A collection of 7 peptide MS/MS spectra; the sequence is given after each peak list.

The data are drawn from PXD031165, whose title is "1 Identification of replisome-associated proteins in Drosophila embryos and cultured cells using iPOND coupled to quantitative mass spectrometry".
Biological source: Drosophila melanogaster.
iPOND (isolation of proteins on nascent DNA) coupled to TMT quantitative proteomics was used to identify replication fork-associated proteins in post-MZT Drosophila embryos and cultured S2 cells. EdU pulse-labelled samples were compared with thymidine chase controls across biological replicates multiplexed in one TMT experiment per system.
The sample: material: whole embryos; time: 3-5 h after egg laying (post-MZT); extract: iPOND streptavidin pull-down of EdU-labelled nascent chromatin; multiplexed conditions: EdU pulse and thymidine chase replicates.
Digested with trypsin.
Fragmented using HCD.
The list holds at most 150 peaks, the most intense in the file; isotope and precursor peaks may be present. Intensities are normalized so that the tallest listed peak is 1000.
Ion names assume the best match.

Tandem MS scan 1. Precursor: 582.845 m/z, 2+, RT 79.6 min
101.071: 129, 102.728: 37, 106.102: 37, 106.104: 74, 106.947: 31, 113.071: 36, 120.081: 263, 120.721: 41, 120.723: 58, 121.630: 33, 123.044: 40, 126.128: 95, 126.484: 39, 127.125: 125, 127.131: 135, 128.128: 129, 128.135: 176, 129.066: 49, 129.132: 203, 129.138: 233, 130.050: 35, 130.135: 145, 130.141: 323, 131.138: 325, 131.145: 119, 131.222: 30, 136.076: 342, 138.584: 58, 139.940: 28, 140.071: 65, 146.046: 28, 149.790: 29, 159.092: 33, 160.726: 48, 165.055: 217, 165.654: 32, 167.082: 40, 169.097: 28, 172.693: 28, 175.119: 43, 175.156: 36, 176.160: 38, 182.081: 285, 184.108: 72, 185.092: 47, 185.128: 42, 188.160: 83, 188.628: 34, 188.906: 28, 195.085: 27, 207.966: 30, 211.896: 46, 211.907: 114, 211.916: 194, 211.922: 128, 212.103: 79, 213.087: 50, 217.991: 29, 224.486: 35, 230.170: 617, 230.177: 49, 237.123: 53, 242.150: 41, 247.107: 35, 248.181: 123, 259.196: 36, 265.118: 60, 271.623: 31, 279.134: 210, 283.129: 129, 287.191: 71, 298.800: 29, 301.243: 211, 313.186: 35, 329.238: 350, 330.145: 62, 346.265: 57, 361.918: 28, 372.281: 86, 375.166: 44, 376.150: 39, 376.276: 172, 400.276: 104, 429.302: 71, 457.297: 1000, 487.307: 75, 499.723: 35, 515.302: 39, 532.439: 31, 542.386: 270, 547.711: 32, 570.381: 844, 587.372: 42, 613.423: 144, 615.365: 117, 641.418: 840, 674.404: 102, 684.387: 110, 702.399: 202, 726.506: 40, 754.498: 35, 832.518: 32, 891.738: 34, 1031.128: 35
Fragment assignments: 182.081: y1 | 283.129: y2 | 329.238: b1 | 457.297: b2 | 570.381: b3 | 641.418: b4 | 754.498: b5 | 265.118: y2-H2O | 301.243: a1 | 429.302: a2 | 542.386: a3 | 613.423: a4 | 726.506: a5 | 185.128: int LA | 242.150: int QL | 313.186: int QLA | 101.071: imm(Q) | 136.076: imm(Y) | 230.170: intact tag | 126.128: reporter | 127.125: reporter | 127.131: reporter | 128.128: reporter | 128.135: reporter | 129.132: reporter | 129.138: reporter | 130.135: reporter | 130.141: reporter | 131.138: reporter | 131.145: reporter
Possible peptides:
  (+229.16)-VQLAIQTY	near certain

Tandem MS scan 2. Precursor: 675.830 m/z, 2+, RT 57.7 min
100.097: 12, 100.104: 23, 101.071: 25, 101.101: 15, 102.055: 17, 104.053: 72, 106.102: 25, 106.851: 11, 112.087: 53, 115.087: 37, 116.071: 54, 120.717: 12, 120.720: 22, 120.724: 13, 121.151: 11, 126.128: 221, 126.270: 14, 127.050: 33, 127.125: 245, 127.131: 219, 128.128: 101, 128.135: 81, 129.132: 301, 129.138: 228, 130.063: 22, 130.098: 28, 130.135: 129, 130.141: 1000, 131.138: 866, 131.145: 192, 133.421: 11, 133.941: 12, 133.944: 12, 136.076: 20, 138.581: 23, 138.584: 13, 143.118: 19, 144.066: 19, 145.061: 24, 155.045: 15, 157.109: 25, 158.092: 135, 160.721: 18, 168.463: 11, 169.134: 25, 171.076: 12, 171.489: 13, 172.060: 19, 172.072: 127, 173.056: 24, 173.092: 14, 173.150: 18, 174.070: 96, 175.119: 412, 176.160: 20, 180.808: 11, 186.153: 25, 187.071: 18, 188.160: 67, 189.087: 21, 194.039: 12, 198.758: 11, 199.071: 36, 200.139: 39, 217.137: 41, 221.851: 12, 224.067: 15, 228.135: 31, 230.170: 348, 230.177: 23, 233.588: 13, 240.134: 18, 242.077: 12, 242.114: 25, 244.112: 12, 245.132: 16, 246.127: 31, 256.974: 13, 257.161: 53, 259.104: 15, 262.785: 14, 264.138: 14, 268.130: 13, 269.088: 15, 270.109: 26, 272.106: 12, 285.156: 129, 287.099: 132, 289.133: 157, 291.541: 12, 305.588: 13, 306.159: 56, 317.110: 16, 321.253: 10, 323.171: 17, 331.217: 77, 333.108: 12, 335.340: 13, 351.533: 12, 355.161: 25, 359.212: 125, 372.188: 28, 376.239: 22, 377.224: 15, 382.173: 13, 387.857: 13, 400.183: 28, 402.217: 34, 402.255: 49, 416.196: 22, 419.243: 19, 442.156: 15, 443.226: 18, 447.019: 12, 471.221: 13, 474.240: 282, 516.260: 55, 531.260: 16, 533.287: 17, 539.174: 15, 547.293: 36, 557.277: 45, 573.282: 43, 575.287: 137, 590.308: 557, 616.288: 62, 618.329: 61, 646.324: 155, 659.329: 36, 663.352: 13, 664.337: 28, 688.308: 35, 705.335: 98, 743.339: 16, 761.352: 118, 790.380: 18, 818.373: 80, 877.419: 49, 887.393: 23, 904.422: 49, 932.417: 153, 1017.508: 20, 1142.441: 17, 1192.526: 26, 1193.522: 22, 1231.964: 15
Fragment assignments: 175.119: y1 | 306.159: y2 | 419.243: y3 | 533.287: y4 | 590.308: y5 | 705.335: y6 | 877.419: y8 | 359.212: b1 | 474.240: b2 | 575.287: b3 | 646.324: b4 | 761.352: b5 | 818.373: b6 | 932.417: b7 | 157.109: y1-H2O | 158.092: y1-NH3 | 289.133: y2-NH3 | 402.217: y3-NH3 | 516.260: y4-NH3 | 573.282: y5-NH3 | 688.308: y6-NH3 | 557.277: b3-H2O | 743.339: b5-H2O | 331.217: a1 | 547.293: a3 | 618.329: a4 | 790.380: a6 | 904.422: a7 | 145.061: int N(+0.98)G-CO | 172.072: int GN | 173.056: int N(+0.98)G | 173.092: int TA | 187.071: int AN(+0.98) | 200.139: int NI-CO | 217.137: int IM-CO | 228.135: int NI | 245.132: int IM | 285.156: int GNI | 287.099: int N(+0.98)GN | 400.183: int N(+0.98)GNI | 416.196: int GNIM | 102.055: imm(E) | 104.053: imm(M) | 112.087: imm(R-NH3) | 230.170: intact tag | 126.128: reporter | 127.125: reporter | 127.131: reporter | 128.128: reporter | 128.135: reporter | 129.132: reporter | 129.138: reporter | 130.135: reporter | 130.141: reporter | 131.138: reporter | 131.145: reporter
Possible peptides:
  (+229.16)-EDTAN(+0.98)GNIMR	near certain

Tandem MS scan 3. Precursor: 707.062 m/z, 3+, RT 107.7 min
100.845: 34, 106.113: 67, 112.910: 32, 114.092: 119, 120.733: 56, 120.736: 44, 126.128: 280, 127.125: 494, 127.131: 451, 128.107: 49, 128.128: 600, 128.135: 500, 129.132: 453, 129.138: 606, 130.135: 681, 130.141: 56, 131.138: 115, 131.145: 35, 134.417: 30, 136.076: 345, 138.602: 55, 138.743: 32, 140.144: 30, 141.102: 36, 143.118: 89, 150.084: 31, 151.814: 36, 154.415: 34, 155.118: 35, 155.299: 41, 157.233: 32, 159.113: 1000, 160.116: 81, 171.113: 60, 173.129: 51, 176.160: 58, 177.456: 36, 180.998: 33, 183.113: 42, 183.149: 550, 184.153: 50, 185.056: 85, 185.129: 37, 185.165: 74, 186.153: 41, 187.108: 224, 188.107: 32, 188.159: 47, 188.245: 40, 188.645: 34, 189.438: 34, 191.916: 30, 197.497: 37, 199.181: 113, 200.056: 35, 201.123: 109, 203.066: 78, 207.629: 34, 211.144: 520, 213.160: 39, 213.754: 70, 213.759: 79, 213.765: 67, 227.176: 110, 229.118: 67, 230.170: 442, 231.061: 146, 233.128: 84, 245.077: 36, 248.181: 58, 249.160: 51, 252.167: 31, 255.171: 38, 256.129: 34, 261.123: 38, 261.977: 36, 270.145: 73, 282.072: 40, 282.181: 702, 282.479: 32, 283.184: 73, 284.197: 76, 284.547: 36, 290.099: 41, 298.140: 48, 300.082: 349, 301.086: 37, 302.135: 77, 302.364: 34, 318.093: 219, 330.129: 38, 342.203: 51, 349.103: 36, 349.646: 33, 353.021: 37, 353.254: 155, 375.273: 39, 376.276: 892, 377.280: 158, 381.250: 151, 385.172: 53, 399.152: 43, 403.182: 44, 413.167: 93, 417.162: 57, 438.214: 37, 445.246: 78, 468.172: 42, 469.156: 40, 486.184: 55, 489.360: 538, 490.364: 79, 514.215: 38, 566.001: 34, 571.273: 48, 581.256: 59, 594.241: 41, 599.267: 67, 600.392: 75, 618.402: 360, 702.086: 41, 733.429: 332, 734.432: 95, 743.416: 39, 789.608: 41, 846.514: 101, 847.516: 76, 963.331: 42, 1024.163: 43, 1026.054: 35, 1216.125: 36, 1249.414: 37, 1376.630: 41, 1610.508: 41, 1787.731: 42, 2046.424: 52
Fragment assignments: 376.276: y1 | 489.360: y2 | 618.402: y3 | 733.429: y4 | 846.514: y5 | 187.108: b2 | 302.135: b3 | 417.162: b4 | 600.392: y3-H2O | 399.152: b4-H2O | 486.184: b5-H2O | 599.267: b6-H2O | 159.113: a2 | 282.181: int PIA | 284.197: int IAV | 300.082: int DDS-H2O | 318.093: int DDS | 330.129: int VDD | 342.203: int LID | 381.250: int PIAV | 445.246: int YPIA | 136.076: imm(Y) | 230.170: intact tag | 126.128: reporter | 127.125: reporter | 127.131: reporter | 128.128: reporter | 128.135: reporter | 129.132: reporter | 129.138: reporter | 130.135: reporter | 130.141: reporter | 131.138: reporter | 131.145: reporter | 160.116: a2 M+1 | 283.184: int PIA M+1 | 301.086: int DDS-H2O M+1 | 377.280: y1 M+1 | 490.364: y2 M+1 | 734.432: y4 M+1 | 847.516: y5 M+1
Possible peptides:
  SVDDSLYPIAVLIDELK(+229.16)	near certain

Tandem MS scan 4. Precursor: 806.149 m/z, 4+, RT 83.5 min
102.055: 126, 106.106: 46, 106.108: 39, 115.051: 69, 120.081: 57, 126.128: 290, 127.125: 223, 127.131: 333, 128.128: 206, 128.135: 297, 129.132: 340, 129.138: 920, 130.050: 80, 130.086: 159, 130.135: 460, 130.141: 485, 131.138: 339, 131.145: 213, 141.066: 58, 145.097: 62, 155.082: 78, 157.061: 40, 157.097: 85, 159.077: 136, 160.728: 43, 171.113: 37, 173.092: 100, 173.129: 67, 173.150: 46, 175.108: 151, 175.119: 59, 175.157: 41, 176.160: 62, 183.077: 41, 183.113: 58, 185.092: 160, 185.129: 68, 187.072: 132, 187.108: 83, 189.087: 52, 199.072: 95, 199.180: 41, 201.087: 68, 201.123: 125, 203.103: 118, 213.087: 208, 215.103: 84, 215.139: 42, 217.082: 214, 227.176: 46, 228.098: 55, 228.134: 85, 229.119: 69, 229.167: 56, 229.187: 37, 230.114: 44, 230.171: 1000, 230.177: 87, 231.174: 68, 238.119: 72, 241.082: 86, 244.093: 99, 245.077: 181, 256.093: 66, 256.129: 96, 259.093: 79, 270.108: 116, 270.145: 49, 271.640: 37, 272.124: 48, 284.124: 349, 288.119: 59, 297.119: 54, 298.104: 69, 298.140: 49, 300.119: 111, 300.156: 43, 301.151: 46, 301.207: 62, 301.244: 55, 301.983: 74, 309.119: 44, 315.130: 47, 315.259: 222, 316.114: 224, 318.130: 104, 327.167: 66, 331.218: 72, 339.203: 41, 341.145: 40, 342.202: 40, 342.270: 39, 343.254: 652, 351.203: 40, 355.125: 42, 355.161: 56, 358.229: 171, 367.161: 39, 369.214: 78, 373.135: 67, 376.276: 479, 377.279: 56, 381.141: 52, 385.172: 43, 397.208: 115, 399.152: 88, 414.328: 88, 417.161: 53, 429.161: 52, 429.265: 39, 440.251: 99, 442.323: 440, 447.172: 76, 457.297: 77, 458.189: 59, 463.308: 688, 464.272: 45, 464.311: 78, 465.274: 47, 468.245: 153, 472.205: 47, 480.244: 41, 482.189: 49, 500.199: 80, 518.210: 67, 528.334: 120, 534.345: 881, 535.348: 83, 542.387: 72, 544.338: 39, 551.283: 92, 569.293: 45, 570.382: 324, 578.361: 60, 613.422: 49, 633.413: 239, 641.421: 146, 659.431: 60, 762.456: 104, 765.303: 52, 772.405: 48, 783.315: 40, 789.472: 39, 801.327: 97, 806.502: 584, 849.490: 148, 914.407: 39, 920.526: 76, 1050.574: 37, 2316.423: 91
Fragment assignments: 376.276: y1 | 463.308: y2 | 534.345: y3 | 633.413: y4 | 762.456: y5 | 849.490: y6 | 920.526: y7 | 203.103: b2 | 318.130: b3 | 447.172: b4 | 518.210: b5 | 801.327: b8 | 914.407: b9 | 185.092: b2-H2O | 300.119: b3-H2O | 429.161: b4-H2O | 500.199: b5-H2O | 783.315: b8-H2O | 175.108: a2 | 230.114: int ATG | 244.093: int GGE | 270.108: int EAS-H2O | 272.124: int DVG | 284.124: int APD | 288.119: int EAS | 298.104: int DEA-H2O | 298.140: int EAP | 300.156: int DAL | 316.114: int DEA | 342.202: int IID | 355.161: int APDA | 373.135: int GGEE | 397.208: int PDAL | 417.161: int TDEA | 468.245: int PDALA | 569.293: int PDALAT | 102.055: imm(E) | 230.171: intact tag | 126.128: reporter | 127.125: reporter | 127.131: reporter | 128.128: reporter | 128.135: reporter | 129.132: reporter | 129.138: reporter | 130.135: reporter | 130.141: reporter | 131.138: reporter | 131.145: reporter | 231.174: intact tag M+1 | 377.279: y1 M+1 | 464.311: y2 M+1 | 535.348: y3 M+1
Possible peptides:
  TTDEAPDALATATGSSIIDVGGEEASEVASK(+229.16)	very likely

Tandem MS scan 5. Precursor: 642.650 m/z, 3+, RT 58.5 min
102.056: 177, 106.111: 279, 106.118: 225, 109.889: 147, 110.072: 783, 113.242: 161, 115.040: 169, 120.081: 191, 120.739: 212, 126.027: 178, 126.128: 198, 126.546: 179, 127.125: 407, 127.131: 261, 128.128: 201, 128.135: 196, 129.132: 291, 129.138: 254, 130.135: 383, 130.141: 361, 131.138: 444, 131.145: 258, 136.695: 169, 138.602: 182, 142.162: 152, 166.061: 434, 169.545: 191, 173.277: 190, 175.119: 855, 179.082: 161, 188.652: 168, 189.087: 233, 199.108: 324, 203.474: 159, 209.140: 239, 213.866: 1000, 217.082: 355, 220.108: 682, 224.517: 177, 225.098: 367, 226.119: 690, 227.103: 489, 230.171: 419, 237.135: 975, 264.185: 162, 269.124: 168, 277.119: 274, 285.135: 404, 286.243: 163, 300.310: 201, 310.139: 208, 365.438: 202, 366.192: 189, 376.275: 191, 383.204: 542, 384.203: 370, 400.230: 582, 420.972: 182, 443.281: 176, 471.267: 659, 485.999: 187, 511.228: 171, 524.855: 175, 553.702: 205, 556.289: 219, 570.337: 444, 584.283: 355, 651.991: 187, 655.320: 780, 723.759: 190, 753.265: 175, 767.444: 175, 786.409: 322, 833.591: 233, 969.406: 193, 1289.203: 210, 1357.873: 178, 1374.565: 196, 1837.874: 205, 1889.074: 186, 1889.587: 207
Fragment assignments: 175.119: y1 | 400.230: y3 | 471.267: y4 | 570.337: y5 | 786.409: y7 | 237.135: b2 | 584.283: b5 | 655.320: b6 | 383.204: y3-NH3 | 366.192: b3-H2O | 209.140: a2 | 556.289: a5 | 102.056: imm(E) | 110.072: imm(H) | 120.081: imm(F) | 126.128: reporter | 127.125: reporter | 127.131: reporter | 128.128: reporter | 128.135: reporter | 129.132: reporter | 129.138: reporter | 130.135: reporter | 130.141: reporter | 131.138: reporter | 131.145: reporter
Possible peptides:
  VHFEAAPETSASEVAPQR	very likely

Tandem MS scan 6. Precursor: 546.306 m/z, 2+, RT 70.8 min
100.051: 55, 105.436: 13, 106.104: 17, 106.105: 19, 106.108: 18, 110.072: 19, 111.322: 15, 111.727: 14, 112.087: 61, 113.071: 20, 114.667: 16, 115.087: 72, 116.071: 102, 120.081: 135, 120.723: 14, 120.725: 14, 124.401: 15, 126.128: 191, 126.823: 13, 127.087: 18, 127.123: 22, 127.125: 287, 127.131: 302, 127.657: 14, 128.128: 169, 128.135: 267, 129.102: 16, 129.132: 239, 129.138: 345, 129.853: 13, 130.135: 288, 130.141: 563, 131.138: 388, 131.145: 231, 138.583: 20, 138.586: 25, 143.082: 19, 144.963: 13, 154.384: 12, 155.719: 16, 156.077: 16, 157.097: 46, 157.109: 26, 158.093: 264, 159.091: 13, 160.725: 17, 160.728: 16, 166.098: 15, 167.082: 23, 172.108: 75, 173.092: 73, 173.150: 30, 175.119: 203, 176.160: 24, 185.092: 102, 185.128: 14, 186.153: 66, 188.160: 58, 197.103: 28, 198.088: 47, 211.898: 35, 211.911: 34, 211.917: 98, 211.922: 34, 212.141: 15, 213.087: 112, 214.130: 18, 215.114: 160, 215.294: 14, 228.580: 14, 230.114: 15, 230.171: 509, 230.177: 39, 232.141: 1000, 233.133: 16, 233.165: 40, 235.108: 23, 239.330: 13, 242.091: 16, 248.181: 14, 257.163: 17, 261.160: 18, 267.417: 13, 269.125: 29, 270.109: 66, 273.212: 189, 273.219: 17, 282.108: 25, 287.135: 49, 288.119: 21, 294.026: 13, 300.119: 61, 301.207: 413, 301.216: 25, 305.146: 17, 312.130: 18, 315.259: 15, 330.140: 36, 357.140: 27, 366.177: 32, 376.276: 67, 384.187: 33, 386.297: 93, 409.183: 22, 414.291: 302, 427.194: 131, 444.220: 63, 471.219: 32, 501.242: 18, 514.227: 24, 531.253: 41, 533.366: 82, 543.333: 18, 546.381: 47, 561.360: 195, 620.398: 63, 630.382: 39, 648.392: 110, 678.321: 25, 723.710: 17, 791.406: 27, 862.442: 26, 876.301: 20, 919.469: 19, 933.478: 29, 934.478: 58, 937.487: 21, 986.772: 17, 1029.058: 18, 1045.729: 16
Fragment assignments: 175.119: y1 | 232.141: y2 | 444.220: y4 | 531.253: y5 | 678.321: y6 | 791.406: y7 | 301.207: b1 | 414.291: b2 | 561.360: b3 | 648.392: b4 | 157.109: y1-H2O | 158.093: y1-NH3 | 214.130: y2-H2O | 215.114: y2-NH3 | 330.140: y3-NH3 | 427.194: y4-NH3 | 514.227: y5-NH3 | 630.382: b4-H2O | 273.212: a1 | 386.297: a2 | 533.366: a3 | 620.398: a4 | 157.097: int SP-CO | 167.082: int SP-H2O | 185.092: int SP | 213.087: int PD | 233.165: int LF-CO | 235.108: int FS | 261.160: int LF | 270.109: int PDG | 282.108: int SPD-H2O | 300.119: int SPD | 357.140: int SPDG | 112.087: imm(R-NH3) | 120.081: imm(F) | 230.171: intact tag | 126.128: reporter | 127.123: reporter | 127.125: reporter | 127.131: reporter | 128.128: reporter | 128.135: reporter | 129.132: reporter | 129.138: reporter | 130.135: reporter | 130.141: reporter | 131.138: reporter | 131.145: reporter
Possible peptides:
  (+229.16)-ALFSPDGR	near certain

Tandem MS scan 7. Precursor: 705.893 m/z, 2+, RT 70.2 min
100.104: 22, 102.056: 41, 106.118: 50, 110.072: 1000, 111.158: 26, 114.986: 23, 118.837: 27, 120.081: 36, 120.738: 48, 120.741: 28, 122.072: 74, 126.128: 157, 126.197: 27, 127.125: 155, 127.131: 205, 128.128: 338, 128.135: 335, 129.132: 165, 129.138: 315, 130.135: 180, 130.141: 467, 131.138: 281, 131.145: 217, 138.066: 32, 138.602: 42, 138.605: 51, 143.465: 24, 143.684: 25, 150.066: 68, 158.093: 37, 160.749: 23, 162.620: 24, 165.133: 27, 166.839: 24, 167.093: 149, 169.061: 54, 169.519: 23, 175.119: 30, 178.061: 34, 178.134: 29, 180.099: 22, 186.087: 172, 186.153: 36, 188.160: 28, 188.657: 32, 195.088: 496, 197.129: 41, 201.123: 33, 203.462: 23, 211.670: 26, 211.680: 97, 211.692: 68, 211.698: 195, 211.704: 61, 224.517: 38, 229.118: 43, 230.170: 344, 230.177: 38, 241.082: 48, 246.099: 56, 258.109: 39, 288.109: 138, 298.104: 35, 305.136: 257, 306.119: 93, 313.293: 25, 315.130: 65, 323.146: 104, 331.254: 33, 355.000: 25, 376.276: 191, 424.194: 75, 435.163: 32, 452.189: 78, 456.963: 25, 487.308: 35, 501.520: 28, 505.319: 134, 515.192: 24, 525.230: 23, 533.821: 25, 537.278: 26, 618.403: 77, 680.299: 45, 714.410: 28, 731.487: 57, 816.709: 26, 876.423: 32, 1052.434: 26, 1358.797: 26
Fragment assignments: 376.276: y1 | 505.319: y2 | 618.403: y3 | 731.487: y4 | 195.088: b2 | 323.146: b3 | 452.189: b4 | 680.299: b6 | 487.308: y2-H2O | 305.136: b3-H2O | 306.119: b3-NH3 | 435.163: b4-NH3 | 167.093: a2 | 424.194: a4 | 158.093: int GQ-CO | 186.087: int GQ | 201.123: int ID-CO | 229.118: int ID | 258.109: int QE | 315.130: int GQE | 102.056: imm(E) | 110.072: imm(H) | 230.170: intact tag | 126.128: reporter | 127.125: reporter | 127.131: reporter | 128.128: reporter | 128.135: reporter | 129.132: reporter | 129.138: reporter | 130.135: reporter | 130.141: reporter | 131.138: reporter | 131.145: reporter
Possible peptides:
  HGQEIDLLEK(+229.16)	near certain